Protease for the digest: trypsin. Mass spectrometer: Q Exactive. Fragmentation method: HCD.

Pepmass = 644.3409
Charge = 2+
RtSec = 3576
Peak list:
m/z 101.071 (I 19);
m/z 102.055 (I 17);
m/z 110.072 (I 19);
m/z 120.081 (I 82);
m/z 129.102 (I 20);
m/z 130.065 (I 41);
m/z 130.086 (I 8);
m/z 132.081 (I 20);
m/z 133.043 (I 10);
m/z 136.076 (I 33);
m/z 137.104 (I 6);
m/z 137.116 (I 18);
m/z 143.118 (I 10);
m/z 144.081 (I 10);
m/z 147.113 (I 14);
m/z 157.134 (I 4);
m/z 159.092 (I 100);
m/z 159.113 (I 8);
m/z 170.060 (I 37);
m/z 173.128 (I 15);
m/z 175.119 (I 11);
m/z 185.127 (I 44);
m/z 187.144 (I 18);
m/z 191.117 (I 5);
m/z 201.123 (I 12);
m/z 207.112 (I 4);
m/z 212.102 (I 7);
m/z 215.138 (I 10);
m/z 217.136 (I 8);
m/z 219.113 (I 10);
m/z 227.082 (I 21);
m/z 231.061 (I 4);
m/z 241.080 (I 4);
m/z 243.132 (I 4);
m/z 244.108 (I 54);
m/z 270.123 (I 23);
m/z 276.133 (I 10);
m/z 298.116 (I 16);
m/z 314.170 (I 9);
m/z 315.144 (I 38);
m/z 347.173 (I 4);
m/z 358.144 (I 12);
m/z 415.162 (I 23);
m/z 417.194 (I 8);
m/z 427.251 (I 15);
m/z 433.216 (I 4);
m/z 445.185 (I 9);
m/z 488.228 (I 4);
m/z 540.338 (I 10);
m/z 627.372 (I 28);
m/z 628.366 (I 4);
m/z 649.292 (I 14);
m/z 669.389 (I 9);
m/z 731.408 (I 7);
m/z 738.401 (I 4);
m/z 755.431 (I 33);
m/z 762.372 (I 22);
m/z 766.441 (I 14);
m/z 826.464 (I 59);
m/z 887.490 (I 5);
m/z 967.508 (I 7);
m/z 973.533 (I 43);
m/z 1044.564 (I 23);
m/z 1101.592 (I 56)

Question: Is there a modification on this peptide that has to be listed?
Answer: Yes, specifically a heavy SILAC label on R11.

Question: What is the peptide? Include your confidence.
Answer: WGAFAQSILER(+10.01)
Certainty: almost certain

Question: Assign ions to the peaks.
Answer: immonium Q = 101.071, immonium E = 102.055, immonium F = 120.081, immonium W = 159.092, internal-SI-CO = 173.128, y1 = 185.127, internal-AF-CO = 191.117, internal-SI = 201.123, internal-LE-CO = 215.138, internal-AF = 219.113, internal-LE = 243.132, b2 = 244.108, internal-GAF = 276.133, y2 = 314.170, b3 = 315.144, internal-FAQ = 347.173, y3 = 427.251, y4 = 540.338, y5 = 627.372, y6-NH3 = 738.401, y6 = 755.431, y7 = 826.464, y8 = 973.533, y9 = 1044.564, y10 = 1101.592

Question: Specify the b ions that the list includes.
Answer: b2 and b3.